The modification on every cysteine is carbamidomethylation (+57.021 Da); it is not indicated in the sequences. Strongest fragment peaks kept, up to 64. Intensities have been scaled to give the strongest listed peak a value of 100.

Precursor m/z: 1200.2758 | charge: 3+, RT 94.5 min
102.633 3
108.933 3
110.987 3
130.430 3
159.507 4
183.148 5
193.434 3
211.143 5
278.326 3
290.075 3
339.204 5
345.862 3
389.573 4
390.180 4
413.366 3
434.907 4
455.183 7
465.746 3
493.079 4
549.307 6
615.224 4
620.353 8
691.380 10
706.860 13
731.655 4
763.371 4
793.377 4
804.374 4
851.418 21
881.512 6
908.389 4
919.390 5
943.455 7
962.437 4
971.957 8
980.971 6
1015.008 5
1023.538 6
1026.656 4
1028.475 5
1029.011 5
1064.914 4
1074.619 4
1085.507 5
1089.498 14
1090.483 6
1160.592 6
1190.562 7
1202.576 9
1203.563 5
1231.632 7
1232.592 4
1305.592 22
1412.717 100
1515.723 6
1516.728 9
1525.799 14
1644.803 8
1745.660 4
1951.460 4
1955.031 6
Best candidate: GHLQIAACPNQDPLQGTTGLIPLLGIDVWEHAY selected as M+1, 85%
PTMs: only the fixed ones
Bond coverage: 15 of 32
Source protein: Superoxide dismutase [Mn], mitochondrial (SOD2, P04179)
Protein positions: 157-189
Organism: Homo sapiens
Assignments:
390.180 y(3) +HAY
804.374 y(6) +VWE
919.390 y(7) +D
1089.498 y(9) +GI
1202.576 y(10) +L
1412.717 y(12) +PL
706.860 y(12) 2+
1525.799 y(13) +I
1955.031 y(18)
549.307 b(5)
620.353 b(6) +A
691.380 b(7) +A
851.418 b(8) +C
1190.562 b(11) +PNQ
1305.592 b(12) +D
1515.723 b(14) +PL
1516.728 y(28)-NH3 2+
943.455 b(18)-NH3 2+
971.957 b(19)-NH3 2+
183.148 int. PL-CO
211.143 int. PL
339.204 int. PLQ
455.183 int. PNQD

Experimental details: Organism: Homo sapiens. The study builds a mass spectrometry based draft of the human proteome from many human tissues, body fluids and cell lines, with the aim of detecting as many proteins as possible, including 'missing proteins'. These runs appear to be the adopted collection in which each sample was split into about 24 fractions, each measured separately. How were the ions fragmented? By HCD.